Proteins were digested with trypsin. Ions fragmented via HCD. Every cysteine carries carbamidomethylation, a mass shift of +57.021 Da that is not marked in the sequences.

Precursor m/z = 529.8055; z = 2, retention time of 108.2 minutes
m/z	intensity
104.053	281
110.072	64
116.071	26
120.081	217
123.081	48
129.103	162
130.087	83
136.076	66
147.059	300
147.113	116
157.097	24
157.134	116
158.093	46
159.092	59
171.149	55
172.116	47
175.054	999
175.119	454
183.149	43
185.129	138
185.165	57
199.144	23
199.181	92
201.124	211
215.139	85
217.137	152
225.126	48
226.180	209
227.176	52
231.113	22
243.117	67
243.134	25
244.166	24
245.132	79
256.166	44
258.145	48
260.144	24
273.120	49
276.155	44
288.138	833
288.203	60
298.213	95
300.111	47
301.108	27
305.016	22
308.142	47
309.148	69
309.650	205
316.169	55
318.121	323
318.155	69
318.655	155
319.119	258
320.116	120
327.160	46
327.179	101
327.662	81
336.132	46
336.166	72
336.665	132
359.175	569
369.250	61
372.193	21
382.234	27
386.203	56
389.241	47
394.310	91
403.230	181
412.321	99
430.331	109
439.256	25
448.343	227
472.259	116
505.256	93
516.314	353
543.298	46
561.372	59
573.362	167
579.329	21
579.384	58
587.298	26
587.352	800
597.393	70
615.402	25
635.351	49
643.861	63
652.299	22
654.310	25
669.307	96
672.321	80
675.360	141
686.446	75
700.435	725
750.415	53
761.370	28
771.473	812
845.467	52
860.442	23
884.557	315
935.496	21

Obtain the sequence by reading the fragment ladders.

At charge 2+, a precursor m/z of 529.8055 gives a neutral mass of 1057.596 Da.

y ions, from the C-terminus, starting at water plus a proton (19.018):
y1 175.119: +156.101 = R
y3 403.230: +228.111 = possibly D + L/I, or E + V, or M + P
y4 516.314: +113.084 = L/I
y5 587.352: +71.038 = A
y6 700.435: +113.083 = L/I
y7 771.473: +71.038 = A
y8 884.557: +113.084 = L/I
MH+ exceeds the last y ion by 174.05, corresponding to perhaps S + S

For the b series, read from the N-terminus and start from a proton (1.007):
b? 175.054: +174.047 = perhaps S + S
b? 288.138: +113.084 = L/I
b? 359.175: +71.037 = A
b? 472.259: +113.084 = L/I
b? 543.298: +71.039 = A

These steps get as far as [174.047]LALAL[228.111]R, leaving the gaps open. Read L as L or I.

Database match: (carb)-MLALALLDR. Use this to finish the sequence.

(carb)-M accounts for the 174.047 gap (calc. 174.046).
LD accounts for the 228.111 gap (calc. 228.111).
The peptide's calculated mass is 1057.595 Da.

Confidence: 0.99
Fragment matches:
175.119	y1
403.230	y3
516.314	y4
587.352	y5
700.435	y6
771.473	y7
884.557	y8
175.054	b1
288.138	b2
359.175	b3
472.259	b4
543.298	b5
158.093	y1-NH3
273.120	y2-NH3
386.203	y3-NH3
147.059	a1
260.144	a2
157.134	int(LA-CO)
185.129	int(LA)
199.181	int(LL-CO)
227.176	int(LL)
256.166	int(ALA)
298.213	int(LAL)
369.250	int(LALA)
104.053	imm M